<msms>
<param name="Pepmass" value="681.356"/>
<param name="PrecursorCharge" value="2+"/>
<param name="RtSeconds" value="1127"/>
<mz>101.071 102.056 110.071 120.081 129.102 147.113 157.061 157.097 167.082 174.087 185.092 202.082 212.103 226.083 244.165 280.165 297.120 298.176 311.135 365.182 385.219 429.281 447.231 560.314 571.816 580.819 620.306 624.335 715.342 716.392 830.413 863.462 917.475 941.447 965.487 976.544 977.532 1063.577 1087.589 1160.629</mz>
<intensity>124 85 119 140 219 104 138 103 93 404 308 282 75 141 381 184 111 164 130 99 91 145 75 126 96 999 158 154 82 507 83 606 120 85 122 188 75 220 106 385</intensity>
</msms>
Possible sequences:
1) NSPSLFGTEGKPK [almost certain]
Modifications: none; Molecular formula: C60H96N16O20; Matched intensity: 74%; Observed mass: 1360.697 Da
Annotation: 147.113 = y1; 244.165 = y2; 429.281 = y4; 716.392 = y7; 863.462 = y8; 976.544 = y9; 1063.577 = y10; 1160.629 = y11; 580.819 = y11++; 624.335 = y12++; 202.082 = b2; 129.102 = y1-H2O; 571.816 = y11-H2O++; 174.087 = a2; 157.097 = int(SP-CO); 167.082 = int(SP-H2O); 185.092 = int(SP); 280.165 = int(PSL-H2O); 298.176 = int(PSL); 102.056 = Imm-E; 120.081 = Imm-F

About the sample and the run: The analysed material came from Homo sapiens. Deep proteome profiling of two hepatocellular carcinoma cell lines, Hep3B and MHCC97H, for the Chinese Human Proteome Project covering chromosomes 1, 8 and 20. Each cell line lysate was digested and separated into 24 fractions, and each was analysed in two technical replicates. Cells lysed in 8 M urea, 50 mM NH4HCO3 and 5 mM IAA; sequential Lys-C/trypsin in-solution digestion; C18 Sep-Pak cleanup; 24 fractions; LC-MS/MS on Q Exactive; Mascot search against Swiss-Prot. Recorded for this sample: run type: fraction series; strain: Hep3B; material: cells; health: hepatocellular carcinoma; method: Q Exactive, data-dependent LC-MS/MS; fraction: fraction 4. Fragmented by HCD.